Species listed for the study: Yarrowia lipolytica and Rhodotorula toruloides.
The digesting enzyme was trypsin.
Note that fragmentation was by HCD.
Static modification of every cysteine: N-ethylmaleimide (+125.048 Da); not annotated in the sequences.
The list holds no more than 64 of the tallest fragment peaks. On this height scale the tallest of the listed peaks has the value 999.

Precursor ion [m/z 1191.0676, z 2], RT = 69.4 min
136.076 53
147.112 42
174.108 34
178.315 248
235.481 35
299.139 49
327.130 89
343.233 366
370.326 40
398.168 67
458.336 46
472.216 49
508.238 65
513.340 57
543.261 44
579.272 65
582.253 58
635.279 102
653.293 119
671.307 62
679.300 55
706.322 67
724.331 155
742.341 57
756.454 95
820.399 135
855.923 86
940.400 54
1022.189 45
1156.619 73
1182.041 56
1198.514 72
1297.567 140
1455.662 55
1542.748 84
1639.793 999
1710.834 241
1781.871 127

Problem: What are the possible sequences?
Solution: YYATTAAPSCADLGDGSVAVPVK (confidence 0.99)

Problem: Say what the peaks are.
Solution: imm. Y (136.076) | y1 (147.112) | a2 (299.139) | b2 (327.130) | y3 (343.233) | b3 (398.168) | y5 (513.340) | b5-H2O (582.253) | b6-H2O (653.293) | b6 (671.307) | b7-H2O (724.331) | b7 (742.341) | y8 (756.454) | y16^2 (820.399) | y17^2 (855.923) | y12 (1156.619) | y15 (1542.748) | y16 (1639.793) | y17 (1710.834) | y18 (1781.871)